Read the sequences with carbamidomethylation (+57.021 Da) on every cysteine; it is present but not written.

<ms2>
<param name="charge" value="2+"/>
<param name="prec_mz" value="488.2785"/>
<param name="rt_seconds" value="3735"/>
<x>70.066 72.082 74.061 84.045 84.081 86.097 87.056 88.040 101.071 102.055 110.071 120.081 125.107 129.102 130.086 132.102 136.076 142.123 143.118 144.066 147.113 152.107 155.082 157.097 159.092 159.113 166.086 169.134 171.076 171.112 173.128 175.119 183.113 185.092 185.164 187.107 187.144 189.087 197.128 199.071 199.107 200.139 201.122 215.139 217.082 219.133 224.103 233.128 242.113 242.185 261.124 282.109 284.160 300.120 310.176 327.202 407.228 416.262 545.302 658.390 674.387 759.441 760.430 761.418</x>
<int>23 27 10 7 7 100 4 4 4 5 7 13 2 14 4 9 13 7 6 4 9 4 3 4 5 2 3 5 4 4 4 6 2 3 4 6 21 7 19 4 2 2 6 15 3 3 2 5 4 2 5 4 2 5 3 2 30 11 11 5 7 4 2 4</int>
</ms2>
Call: LTSPGIPYK - near certain, 99%
PTMs: none
Formula: C46H74N10O13
Calculated monoisotopic mass: 974.5437 Da
Precursor error: -1.3 ppm
Bonds covered: 5 of 8
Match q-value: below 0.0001
Neutral mass: 974.542 Da
Stretches of unproven order: L1-T2, P4-I6
Matched peaks: 86.097 imm. L/I | 407.228 y3 | 70.066 imm. P | 187.144 a2 | 197.128 b2-H2O | 215.139 b2 | 129.102 y1-H2O | 136.076 imm. Y | 74.061 imm. T | 147.113 y1 | 674.387 y6 | 189.087 TS internal | 84.081 imm. K-NH3 | 143.118 GI-CO internal | 233.128 PY-CO internal | 261.124 PY internal | 242.113 SPG internal | 761.418 y7 | 130.086 y1-NH3 | 171.076 TS-H2O internal | 157.097 SP-CO internal | 171.112 GI internal | 185.092 SP internal | 155.082 PG internal | 310.176 y2 | 284.160 b3-H2O | 224.103 SPG-H2O internal

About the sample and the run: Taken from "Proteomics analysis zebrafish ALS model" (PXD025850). Source organism: Danio rerio. Sample conditions: material: whole larvae; time: 6 days post fertilization. Proteolysis was carried out with trypsin. MS/MS acquired on Q Exactive.